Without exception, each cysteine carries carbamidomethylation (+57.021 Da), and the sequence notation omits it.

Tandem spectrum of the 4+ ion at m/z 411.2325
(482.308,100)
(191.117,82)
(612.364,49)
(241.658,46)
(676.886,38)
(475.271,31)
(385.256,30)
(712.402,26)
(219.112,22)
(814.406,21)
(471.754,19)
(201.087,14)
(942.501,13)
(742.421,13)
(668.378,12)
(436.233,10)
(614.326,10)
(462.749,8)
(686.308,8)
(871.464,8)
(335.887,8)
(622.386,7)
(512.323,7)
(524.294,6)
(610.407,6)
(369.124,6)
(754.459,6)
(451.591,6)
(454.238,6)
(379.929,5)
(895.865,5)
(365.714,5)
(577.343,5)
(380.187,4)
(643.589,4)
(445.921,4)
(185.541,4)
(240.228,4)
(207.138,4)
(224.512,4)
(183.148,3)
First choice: AFAEAEREKKPPLR (confidence 0.99)
PTMs: none; Error: +0.6 ppm; Share of listed intensity explained: 71%; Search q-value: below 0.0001; Protein: 2-oxoisovalerate dehydrogenase subunit alpha (CTHT_0043530, G0S8V2); Position in protein: 405-418; Taxon: Chaetomium thermophilum; Neutral mass: 1640.901 Da; Order not shown by the fragments: A5-E6, R7-K9, P12-R14
Ion assignments:
y4: 482.308
a2: 191.117
y10++: 612.364
y4++: 241.658
y11++: 676.886
y12+++: 475.271
y3: 385.256
y12++: 712.402
b2: 219.112
internal-AE: 201.087
y11-NH3++: 668.378
y8++: 512.323
y13+++: 524.294
y5: 610.407
y11+++: 451.591

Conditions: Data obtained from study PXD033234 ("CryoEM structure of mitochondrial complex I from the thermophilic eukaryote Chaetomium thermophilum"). This sample is of Thermochaetoides thermophila origin. Sample details: material: purified mitochondrial complex I. The protein sample was treated with trypsin for digestion. These are HCD spectra acquired on Orbitrap Fusion Lumos.